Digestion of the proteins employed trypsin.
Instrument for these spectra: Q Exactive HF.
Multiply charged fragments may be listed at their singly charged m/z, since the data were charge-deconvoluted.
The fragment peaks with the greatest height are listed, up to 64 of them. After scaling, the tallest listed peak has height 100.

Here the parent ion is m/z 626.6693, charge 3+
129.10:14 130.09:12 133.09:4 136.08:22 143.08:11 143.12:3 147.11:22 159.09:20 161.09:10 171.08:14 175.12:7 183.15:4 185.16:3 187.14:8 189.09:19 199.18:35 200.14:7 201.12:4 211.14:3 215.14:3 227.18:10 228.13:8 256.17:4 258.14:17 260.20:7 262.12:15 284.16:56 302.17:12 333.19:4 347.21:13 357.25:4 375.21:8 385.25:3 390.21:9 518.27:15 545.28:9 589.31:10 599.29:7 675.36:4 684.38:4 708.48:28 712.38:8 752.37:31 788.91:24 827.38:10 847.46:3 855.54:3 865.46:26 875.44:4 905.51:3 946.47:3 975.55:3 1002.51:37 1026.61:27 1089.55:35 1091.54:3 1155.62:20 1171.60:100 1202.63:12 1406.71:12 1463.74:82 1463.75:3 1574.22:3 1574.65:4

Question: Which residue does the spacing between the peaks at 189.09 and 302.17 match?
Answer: A gap of 113.08 fits leucine or isoleucine (L/I), residue mass 113.08.

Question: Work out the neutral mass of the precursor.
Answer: A neutral mass of 1876.986 Da follows from (m/z − 1.00728) × 3.

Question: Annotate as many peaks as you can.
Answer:
147.11 y1 +K
333.19 y2 +W
390.21 y3 +G
518.27 y5 +GA
589.31 y6 +A
752.37 y7 +Y
865.46 y8 +L
1002.51 y9 +H
1089.55 y10 +S
545.28 y10++
1202.63 y11 +L
675.36 y12++ +F
1406.71 y13 +G
1463.74 y14 +G
788.91 y15++ +I
189.09 b2 +ST
302.17 b3 +I
129.10 y1-H2O
130.09 y1-NH3
171.08 b2-H2O
284.16 b3-H2O
161.09 a2
187.14 int. TI-CO
199.18 int. II-CO
201.12 int. LS
215.14 int. TI
227.18 int. II
228.13 int. IGG
262.12 int. GGF
136.08 imm(Y)
159.09 imm(W)

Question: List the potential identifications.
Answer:
- STIIGGFLSHLYAGAGWK	confident

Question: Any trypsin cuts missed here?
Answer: Missed sites: 0.

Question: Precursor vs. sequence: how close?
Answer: The m/z calculates to 626.6685, so the error is +1.3 ppm.

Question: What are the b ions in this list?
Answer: b2 and b3.

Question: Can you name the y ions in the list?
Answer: y1, y2, y3, y5, y6, y7, y8, y9, y10, y11, y12, y13, y14 and y15.